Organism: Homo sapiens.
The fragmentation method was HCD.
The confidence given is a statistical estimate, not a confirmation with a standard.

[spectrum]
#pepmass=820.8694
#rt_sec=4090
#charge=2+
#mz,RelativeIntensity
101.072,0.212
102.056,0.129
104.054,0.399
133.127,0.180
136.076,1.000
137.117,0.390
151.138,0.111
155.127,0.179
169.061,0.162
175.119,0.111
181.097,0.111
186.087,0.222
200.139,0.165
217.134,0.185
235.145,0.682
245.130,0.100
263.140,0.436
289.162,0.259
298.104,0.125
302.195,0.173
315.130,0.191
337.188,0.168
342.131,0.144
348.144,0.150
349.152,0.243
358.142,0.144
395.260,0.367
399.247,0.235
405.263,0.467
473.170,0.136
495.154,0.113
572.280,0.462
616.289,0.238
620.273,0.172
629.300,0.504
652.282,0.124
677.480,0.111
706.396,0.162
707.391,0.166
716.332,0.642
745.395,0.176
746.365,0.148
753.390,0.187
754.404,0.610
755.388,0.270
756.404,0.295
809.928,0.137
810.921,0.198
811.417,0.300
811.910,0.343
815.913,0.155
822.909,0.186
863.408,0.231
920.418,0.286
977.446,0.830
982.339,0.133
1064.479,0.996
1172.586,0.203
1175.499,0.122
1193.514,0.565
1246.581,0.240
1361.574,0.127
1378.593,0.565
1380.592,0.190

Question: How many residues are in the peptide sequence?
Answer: It contains 16 residues.

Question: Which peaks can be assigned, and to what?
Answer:
136.076	Y immonium
1064.479	y11
977.446	y10
235.145	a2
716.332	y7
1193.514	y12
1378.593	y14
629.300	y6
572.280	y5
263.140	b2
920.418	y9
289.162	y2
349.152	int. YGQ
863.408	y8
186.087	int. GQ
101.072	Q immonium
315.130	int. GQE
102.056	E immonium
1361.574	y14-NH3
652.282	y13-H2O^2+
1175.499	y12-H2O
175.119	y1
245.130	b2-H2O

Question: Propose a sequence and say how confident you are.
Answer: VYGQESGGFSGPGENR
Confidence: 99%

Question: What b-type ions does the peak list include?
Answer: b2.

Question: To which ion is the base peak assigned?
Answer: The peak at m/z 136.076 is assigned to Y immonium, which represents the immonium ion of tyrosine.